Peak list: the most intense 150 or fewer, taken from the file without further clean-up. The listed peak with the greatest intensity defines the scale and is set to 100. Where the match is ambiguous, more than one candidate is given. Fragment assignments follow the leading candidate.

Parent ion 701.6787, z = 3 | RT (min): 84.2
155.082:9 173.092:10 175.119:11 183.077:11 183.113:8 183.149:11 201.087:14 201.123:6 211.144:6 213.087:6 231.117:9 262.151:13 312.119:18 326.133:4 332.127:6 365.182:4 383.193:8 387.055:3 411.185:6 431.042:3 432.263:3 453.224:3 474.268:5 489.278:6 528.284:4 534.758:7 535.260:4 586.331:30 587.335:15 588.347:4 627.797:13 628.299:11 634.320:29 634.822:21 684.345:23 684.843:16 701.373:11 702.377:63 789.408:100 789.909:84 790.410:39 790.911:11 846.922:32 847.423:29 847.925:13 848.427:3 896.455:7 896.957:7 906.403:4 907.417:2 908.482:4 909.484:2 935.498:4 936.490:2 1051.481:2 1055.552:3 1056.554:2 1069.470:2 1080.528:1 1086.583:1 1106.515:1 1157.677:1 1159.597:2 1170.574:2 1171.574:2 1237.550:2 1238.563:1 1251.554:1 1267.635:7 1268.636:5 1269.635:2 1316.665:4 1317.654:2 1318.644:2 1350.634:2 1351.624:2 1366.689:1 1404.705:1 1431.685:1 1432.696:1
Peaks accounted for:
  175.119 y(1)
  262.151 y(2)
  453.224 y(7)(2+)
  534.758 y(8)(2+)
  627.797 y(9)(2+)
  684.345 y(10)(2+)
  789.408 y(12)(2+)
  846.922 y(13)(2+)
  896.455 y(14)(2+)
  183.077 b(2)
  312.119 b(3)
  411.185 b(4)
  1051.481 y(8)-17
  1237.550 y(9)-17
  1350.634 y(10)-17
  155.082 a(2)
  383.193 a(4)
  173.092 internal-AE-28
  183.149 internal-PI-28
  201.087 internal-AE
  211.144 internal-PI
  213.087 internal-DP
  535.260 y(8)(2+) iso1
  628.299 y(9)(2+) iso1
  684.843 y(10)(2+) iso1
  789.909 y(12)(2+) iso1
  790.410 y(12)(2+) iso2
  790.911 y(12)(2+) iso3
  847.423 y(13)(2+) iso1
  847.925 y(13)(2+) iso2
  848.427 y(13)(2+) iso3
  896.957 y(14)(2+) iso1
  1238.563 y(9)-17 iso1
Plausible peptides: {"(-17.03)-QAEVDPILWYRQETESR": "99%"}
Mods: cyclisation to pyroglutamate on the N-terminus
Theoretical neutral mass: 2102.0069 Da
Precursor error: +3.5 ppm
Cleavages seen: 10 of 16
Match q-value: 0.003
Order taken from the database: Q1-A2, P6-I7, R11-E15

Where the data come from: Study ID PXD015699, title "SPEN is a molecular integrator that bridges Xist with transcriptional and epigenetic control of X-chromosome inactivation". The sample was prepared from Mus musculus. The sample: material: nuclear extract; extract: GFP-trap immunoprecipitate. Cleaved with trypsin. Measured on Q Exactive HF-X (HCD).